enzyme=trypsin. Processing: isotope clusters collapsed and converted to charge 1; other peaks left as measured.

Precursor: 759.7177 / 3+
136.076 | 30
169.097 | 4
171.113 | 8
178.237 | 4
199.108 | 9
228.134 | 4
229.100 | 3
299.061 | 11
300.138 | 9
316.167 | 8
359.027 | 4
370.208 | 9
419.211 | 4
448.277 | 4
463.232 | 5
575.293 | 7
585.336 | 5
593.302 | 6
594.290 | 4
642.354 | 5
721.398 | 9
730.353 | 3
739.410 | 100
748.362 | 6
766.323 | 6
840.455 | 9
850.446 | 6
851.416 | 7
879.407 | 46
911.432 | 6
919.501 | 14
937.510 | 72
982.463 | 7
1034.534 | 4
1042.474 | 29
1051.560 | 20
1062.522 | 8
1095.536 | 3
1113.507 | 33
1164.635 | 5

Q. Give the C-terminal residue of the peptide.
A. Lysine (K)

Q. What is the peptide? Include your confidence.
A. MPAFFN[Deamidated]GLYALNPTPGHTSLK - 90%

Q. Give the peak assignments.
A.
ion	m/z
immonium Y	136.076
int PA	169.097
int GL	171.113
int PT	199.108
int LN	228.134
b2	229.100
b3	300.138
int PAF	316.167
y7++	370.208
y4	448.277
int PAFF	463.232
y5	585.336
int PGHTSL	593.302
y6	642.354
y7-H2O	721.398
y7	739.410
b7	766.323
y8	840.455
a8	851.416
b8	879.407
y9-H2O	919.501
y9	937.510
y10-NH3	1034.534
b9	1042.474
y10	1051.560
b10	1113.507
y11	1164.635

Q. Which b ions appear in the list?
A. b2, b3, b7, b8, b9 and b10.

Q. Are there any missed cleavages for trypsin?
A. The peptide contains none.

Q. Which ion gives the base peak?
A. The peak at m/z 739.410 is assigned to y7, which represents the last 7 residues (PGHTSLK), charge 1+.